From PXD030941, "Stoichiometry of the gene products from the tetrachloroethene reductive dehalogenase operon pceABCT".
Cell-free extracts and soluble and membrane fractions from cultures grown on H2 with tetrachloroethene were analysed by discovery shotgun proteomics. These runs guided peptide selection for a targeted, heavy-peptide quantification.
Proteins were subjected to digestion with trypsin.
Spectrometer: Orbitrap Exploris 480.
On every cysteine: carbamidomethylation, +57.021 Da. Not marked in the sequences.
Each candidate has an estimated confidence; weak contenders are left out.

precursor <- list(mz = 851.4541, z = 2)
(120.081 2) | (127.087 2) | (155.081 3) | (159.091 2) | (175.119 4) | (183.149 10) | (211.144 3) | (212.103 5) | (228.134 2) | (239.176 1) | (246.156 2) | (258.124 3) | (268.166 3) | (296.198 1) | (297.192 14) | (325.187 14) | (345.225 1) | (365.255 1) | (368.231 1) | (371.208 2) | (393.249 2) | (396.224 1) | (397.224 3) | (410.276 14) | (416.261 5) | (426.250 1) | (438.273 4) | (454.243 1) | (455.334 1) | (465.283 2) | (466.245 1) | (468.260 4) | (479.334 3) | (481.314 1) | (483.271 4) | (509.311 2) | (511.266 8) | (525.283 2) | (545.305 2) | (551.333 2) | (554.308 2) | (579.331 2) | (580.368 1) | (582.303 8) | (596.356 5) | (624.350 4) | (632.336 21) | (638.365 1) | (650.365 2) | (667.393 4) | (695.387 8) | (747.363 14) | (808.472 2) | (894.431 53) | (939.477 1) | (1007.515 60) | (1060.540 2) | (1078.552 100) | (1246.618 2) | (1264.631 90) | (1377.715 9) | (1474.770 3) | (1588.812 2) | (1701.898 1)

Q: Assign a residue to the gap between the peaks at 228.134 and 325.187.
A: The distance between the peaks is 97.053, which fits the residue mass of proline (P), 97.053.

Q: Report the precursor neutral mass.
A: Neutral mass = 2 × (m/z − 1.00728) = 1700.894 Da.

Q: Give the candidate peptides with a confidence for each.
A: IGGPIWAIFDSEAVAR, probability 99%

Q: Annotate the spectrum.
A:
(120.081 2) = F immonium | (127.087 2) = GP-CO internal | (155.081 3) = GP internal | (159.091 2) = W immonium | (175.119 4) = y1 | (183.149 10) = PI-CO internal | (211.144 3) = PI internal | (212.103 5) = GGP internal | (228.134 2) = b3 | (239.176 1) = unassigned | (246.156 2) = y2 | (258.124 3) = WA internal | (268.166 3) = GPI internal | (296.198 1) = unassigned | (297.192 14) = a4 | (325.187 14) = b4 | (345.225 1) = y3 | (365.255 1) = unassigned | (368.231 1) = unassigned | (371.208 2) = IWA internal | (393.249 2) = unassigned | (396.224 1) = unassigned | (397.224 3) = PIW internal | (410.276 14) = a5 | (416.261 5) = y4 | (426.250 1) = unassigned | (438.273 4) = b5 | (454.243 1) = GPIW internal | (455.334 1) = unassigned | (465.283 2) = unassigned | (466.245 1) = unassigned | (468.260 4) = PIWA internal | (479.334 3) = unassigned | (481.314 1) = unassigned | (483.271 4) = unassigned | (509.311 2) = unassigned | (511.266 8) = unassigned | (525.283 2) = unassigned | (545.305 2) = y5 | (551.333 2) = unassigned | (554.308 2) = unassigned | (579.331 2) = unassigned | (580.368 1) = unassigned | (582.303 8) = unassigned | (596.356 5) = a6 | (624.350 4) = b6 | (632.336 21) = y6 | (638.365 1) = unassigned | (650.365 2) = unassigned | (667.393 4) = a7 | (695.387 8) = b7 | (747.363 14) = y7 | (808.472 2) = b8 | (894.431 53) = y8 | (939.477 1) = unassigned | (1007.515 60) = y9 | (1060.540 2) = y10-H2O | (1078.552 100) = y10 | (1246.618 2) = y11-H2O | (1264.631 90) = y11 | (1377.715 9) = y12 | (1474.770 3) = y13 | (1588.812 2) = y15 | (1701.898 1) = parent

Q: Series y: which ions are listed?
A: y1, y2, y3, y4, y5, y6, y7, y8, y9, y10, y11, y12, y13 and y15.